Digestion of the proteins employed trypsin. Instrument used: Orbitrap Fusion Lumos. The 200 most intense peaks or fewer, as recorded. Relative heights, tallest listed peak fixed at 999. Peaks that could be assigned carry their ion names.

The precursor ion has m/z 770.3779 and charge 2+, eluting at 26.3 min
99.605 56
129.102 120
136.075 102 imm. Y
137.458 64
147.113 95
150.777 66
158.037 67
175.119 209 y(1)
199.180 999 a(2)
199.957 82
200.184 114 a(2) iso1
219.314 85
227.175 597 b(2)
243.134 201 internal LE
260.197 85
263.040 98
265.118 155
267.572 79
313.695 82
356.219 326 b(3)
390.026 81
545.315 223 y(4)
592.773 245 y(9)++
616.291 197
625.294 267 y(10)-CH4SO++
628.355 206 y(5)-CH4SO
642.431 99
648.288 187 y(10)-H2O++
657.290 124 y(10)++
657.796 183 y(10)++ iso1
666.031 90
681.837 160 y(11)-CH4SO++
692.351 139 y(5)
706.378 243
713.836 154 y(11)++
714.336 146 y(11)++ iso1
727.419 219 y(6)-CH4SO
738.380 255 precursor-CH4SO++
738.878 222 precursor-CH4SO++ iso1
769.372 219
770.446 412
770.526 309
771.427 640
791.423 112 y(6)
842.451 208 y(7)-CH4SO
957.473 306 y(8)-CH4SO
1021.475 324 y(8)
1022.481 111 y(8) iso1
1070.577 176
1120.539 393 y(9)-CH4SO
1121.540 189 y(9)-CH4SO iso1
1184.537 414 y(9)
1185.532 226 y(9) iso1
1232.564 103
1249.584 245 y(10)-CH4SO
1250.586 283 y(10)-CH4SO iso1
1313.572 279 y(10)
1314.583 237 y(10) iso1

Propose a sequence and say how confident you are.
LLEYDDVM[Oxidation]NKQR
Posterior probability: 99%

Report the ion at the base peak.
m/z 199.180: a(2), the first 2 residues (LL), charge 1+, minus CO.

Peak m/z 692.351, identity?
m/z 692.351 is identified as y(5), representing the last 5 residues (MNKQR), charge 1+.